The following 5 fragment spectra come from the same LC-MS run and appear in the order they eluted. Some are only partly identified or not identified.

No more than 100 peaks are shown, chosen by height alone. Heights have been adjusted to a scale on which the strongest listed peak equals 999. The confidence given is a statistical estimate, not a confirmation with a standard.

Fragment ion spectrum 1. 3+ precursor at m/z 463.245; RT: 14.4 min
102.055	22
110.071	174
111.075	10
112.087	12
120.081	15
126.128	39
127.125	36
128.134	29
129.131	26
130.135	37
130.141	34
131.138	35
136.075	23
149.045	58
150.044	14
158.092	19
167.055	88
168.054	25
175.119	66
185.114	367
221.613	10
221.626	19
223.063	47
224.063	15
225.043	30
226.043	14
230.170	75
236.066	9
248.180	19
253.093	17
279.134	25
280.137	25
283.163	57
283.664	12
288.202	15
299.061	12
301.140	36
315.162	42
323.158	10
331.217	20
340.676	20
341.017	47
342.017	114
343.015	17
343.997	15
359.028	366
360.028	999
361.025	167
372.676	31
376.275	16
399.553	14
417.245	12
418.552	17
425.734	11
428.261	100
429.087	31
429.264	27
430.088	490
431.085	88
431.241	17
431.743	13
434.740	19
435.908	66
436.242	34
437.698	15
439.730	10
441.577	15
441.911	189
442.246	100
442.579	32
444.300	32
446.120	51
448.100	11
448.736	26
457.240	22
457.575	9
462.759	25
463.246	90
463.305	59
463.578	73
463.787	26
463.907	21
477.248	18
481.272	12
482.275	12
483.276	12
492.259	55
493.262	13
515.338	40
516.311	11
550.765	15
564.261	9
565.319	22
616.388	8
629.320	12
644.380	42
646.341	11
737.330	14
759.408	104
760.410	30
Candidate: (tmt)-TLAEDHGM(ox)LR, 0.95
Formula: C55[13C]4H99N16[15N]O19S | Backbone bonds with an ion: 9 of 9
Peak labels:
p-CH4SO^3 441.911
imm. H 110.071
b5 759.408
y4-CH4SO 428.261
p-CH4SO^3 isotope 442.246
p^3 463.246
intact tag 230.170
p^3 isotope 463.578
y1 175.119
y5-CH4SO^2 283.163
y4 492.259
b4 644.380
y5^2 315.162
b3 515.338
reporter 126.128
reporter 130.135
reporter 127.125
reporter 131.138
reporter 130.141
b2 444.300
p-CH4SO^3 2nd isotope 442.579
y6^2 372.676
b5 isotope 760.410
reporter 128.134
y4-CH4SO isotope 429.264
b6^2 448.736
reporter 129.131
p-H2O^3 457.240
y5-CH4SO 565.319
imm. E 102.055
y6-CH4SO^2 340.676
b1 331.217
y1-NH3 158.092
b7^2 477.248
b8^2 550.765
y2 288.202
y4 isotope 493.262
y5 629.320
imm. R-NH3 112.087
y5-CH4SO^2 isotope 283.664
imm. H isotope 111.075
b6-H2O^2 439.730
p-H2O^3 isotope 457.575
a4 616.388

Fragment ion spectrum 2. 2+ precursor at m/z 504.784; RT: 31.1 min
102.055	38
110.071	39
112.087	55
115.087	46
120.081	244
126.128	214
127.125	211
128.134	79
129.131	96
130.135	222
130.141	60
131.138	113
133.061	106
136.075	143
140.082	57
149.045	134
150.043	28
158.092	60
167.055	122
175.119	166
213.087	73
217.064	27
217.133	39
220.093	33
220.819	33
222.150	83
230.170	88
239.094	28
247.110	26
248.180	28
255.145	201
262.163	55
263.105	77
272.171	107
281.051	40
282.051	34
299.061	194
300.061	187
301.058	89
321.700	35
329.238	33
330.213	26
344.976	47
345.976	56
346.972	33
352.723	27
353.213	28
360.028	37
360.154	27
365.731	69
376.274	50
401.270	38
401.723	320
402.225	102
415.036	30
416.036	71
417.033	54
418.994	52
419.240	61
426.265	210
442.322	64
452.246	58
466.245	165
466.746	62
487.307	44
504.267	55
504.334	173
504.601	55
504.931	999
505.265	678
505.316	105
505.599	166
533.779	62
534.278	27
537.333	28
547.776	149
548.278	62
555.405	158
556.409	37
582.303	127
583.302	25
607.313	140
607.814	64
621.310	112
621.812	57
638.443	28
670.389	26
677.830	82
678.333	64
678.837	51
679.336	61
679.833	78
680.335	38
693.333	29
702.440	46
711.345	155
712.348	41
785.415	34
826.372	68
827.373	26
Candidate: (tmt)-VLLM(ox)SSN, 0.75
Peak labels:
reporter 130.135
reporter 126.128
reporter 127.125
b3 555.405
reporter 131.138
y1 133.061
reporter 129.131
intact tag 230.170
reporter 128.134
b2 442.322
reporter 130.141
b4 702.440
b3 isotope 556.409
b1 329.238
y2 220.093
b4-CH4SO 638.443

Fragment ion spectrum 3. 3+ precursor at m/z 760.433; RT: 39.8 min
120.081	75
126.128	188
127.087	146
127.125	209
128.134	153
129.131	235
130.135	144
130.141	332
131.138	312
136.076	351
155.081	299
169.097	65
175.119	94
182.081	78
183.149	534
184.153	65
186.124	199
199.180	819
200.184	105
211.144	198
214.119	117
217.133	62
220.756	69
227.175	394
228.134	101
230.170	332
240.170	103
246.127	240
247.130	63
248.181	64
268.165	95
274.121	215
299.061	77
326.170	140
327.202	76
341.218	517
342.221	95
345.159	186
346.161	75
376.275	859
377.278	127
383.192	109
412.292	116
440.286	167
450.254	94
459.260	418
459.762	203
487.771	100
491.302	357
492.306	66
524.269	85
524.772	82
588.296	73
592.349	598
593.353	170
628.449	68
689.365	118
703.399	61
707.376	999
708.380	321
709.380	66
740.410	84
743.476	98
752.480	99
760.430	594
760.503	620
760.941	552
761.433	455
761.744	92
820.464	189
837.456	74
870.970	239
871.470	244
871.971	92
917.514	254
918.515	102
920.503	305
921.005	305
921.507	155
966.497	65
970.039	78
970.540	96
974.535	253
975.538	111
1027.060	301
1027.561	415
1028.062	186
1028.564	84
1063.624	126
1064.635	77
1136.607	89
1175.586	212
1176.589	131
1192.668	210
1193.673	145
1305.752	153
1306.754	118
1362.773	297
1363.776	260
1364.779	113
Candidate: IINVVGRPVDELGPIDTDK(tmt), 0.99
Formula: C98[13C]4H172N25[15N]O32 | Backbone bonds with an ion: 14 of 18
Peak labels:
y4 707.376
y1 376.275
a2 199.180
y3 592.349
p^3 760.430
int PI-CO 183.149
b3 341.218
y6^2 459.260
y17^2 isotope 1027.561
b2 227.175
y2 491.302
reporter 130.141
intact tag 230.170
y4 isotope 708.380
reporter 131.138
y15^2 920.503
y15^2 isotope 921.005
y17^2 1027.060
int GP 155.081
b13 1362.773
b13 isotope 1363.776
y6 917.514
y7 974.535
y14^2 isotope 871.470
y14^2 870.970
reporter 129.131
b11 1192.668
reporter 127.125
y6^2 isotope 459.762
int NV-CO 186.124
int PI 211.144
y5 820.464
reporter 126.128
y17^2 2nd isotope 1028.062
y3 isotope 593.353
b4 440.286
y15^2 2nd isotope 921.507
reporter 128.134
b12 1305.752
int GP-CO 127.087
b11 isotope 1193.673
reporter 130.135
int PID 326.170
y1 isotope 377.278
b10 1063.624
b12 isotope 1306.754
y4-H2O 689.365
int NV 214.119
a4 412.292
b13 2nd isotope 1364.779
y7 isotope 975.538
int GPID 383.192
a2 isotope 200.184
y6 isotope 918.515
int IN 228.134
y7^2 487.771
b7 752.480
y16^2 isotope 970.540
int LGP 268.165
b3 isotope 342.221
y6-H2O^2 450.254
y14^2 2nd isotope 871.971
y17^2 3rd isotope 1028.564
y16^2 970.039
b10 isotope 1064.635
int INV 327.202
y2 isotope 492.306
y4 2nd isotope 709.380
int PI-CO isotope 184.153

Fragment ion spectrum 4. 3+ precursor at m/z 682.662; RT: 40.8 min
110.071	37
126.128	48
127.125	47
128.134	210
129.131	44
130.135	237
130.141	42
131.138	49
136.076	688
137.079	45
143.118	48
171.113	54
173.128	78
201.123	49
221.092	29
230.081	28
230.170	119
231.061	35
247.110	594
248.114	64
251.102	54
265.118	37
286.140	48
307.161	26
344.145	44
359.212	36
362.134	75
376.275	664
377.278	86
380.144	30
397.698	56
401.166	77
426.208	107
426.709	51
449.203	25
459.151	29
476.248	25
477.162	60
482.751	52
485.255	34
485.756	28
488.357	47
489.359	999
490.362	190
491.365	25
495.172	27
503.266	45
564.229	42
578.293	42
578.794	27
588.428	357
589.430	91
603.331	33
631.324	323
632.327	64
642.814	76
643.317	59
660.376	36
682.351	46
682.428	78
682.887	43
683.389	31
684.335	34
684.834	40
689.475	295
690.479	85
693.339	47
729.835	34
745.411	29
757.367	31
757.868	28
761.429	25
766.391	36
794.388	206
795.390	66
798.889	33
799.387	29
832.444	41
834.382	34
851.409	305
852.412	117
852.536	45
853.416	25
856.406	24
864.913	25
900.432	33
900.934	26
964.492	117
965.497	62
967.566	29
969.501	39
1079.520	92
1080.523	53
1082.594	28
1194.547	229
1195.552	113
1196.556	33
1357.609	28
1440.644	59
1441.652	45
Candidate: (tmt)-LAAMESHWETQTNAPM, 0.99
Formula: C85[13C]4H137N22[15N]O28S2 | Backbone bonds with an ion: 9 of 15
Peak labels:
y2 247.110
reporter 130.135
reporter 128.134
intact tag 230.170
b9^2 642.814
y2 isotope 248.114
b9^2 isotope 643.317
reporter 131.138
reporter 126.128
reporter 127.125
b10^2 693.339
reporter 129.131
reporter 130.141
b8^2 578.293
b6 832.444
b10-H2O^2 isotope 684.834
b7 969.501
imm. H 110.071
b7^2 485.255
b10-H2O^2 684.335
b12-H2O^2 798.889
b14^2 900.432
b11^2 757.367
b12-H2O^2 isotope 799.387
b5 745.411
b7^2 isotope 485.756
b11^2 isotope 757.868
b8^2 isotope 578.794
b14^2 isotope 900.934
b7-H2O^2 476.248
b13^2 864.913
b13-NH3^2 856.406

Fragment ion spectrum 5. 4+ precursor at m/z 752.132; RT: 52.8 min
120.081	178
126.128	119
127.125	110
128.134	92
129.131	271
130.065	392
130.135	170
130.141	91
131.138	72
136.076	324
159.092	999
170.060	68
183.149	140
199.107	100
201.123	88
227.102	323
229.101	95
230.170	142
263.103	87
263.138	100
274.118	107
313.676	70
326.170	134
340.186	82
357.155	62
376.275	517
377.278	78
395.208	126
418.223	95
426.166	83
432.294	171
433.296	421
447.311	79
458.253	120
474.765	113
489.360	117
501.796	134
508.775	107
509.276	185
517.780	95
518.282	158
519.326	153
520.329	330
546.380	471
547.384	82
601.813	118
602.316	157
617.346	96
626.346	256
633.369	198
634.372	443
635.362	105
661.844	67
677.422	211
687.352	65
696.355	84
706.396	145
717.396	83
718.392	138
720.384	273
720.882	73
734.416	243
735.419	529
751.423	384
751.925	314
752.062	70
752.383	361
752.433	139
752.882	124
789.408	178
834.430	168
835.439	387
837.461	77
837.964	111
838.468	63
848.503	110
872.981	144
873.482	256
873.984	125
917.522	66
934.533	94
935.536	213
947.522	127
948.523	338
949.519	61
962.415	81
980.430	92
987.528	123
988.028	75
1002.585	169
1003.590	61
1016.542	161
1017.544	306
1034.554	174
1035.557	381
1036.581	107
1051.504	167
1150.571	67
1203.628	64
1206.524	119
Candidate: (tmt)-NNPAYFDVYDIDGDGTP(ox)EVMGIK(tmt) isolated at M+1, 0.80 / (tmt)-NNPAYFDVYDIDGDGTPEVM(ox)GIK(tmt) isolated at M+1, 0.10
The doubt is over which residue is modified.
Peak labels (best match):
y1 376.275
y3 546.380
imm. Y 136.076
reporter 129.131
b4 626.346
y4 677.422
imm. F 120.081
b5 789.408
reporter 130.135
b7 1051.504
intact tag 230.170
b2 458.253
reporter 126.128
y2 489.360
reporter 127.125
reporter 128.134
reporter 130.141
y3 isotope 547.384
y1 isotope 377.278
reporter 131.138
b8 1150.571

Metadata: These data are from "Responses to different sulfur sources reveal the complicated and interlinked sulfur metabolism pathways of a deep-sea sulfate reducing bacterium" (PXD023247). Organism: Oceanidesulfovibrio marinus. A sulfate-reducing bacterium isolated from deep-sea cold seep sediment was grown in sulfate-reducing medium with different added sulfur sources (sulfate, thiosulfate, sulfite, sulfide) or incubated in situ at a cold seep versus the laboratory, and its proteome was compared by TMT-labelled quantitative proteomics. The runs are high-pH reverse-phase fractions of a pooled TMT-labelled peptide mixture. Cells lysed by sonication in 8 M urea; reduced, alkylated, trypsin digested; TMT labelled, pooled; high-pH reverse-phase fractionation; nanoLC-MS/MS on Q Exactive Plus, NSI positive mode, data-dependent acquisition. The sample: run type: fraction series; strain: CS1; material: cells. The peptides result from digestion with trypsin. Recorded with HCD fragmentation (instrument: Q Exactive Plus).